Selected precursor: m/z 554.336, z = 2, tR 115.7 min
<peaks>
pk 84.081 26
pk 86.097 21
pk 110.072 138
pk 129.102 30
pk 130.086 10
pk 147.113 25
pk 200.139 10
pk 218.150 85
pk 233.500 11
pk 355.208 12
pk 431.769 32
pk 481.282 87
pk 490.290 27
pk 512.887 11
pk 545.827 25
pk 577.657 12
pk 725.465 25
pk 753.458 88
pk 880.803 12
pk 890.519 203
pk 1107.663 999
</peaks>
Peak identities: y1 = 147.113, y2 = 218.150, y3 = 355.208, b6 = 753.458, b7 = 890.519, b8²⁺ = 481.282, y1-H2O = 129.102, y1-NH3 = 130.086, y2-H2O = 200.139, a6 = 725.465, prec-NH3²⁺ = 545.827, prec = 1107.663, imm. K-NH3 = 84.081, imm. L/I = 86.097, imm. H = 110.072
Interpretation: RLLEQIHAK (prob. 0.90)
Chemical formula: C49H86N16O13
Calculated monoisotopic mass: 1106.6560 Da
Cleavages seen: 3 of 8
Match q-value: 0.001
Precursor neutral mass: 1106.657 Da
Order not shown by the fragments: R1-I6

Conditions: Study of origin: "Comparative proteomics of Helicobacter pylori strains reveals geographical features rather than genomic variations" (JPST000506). The sample: organism: Helicobacter pylori. The sample was digested using trypsin.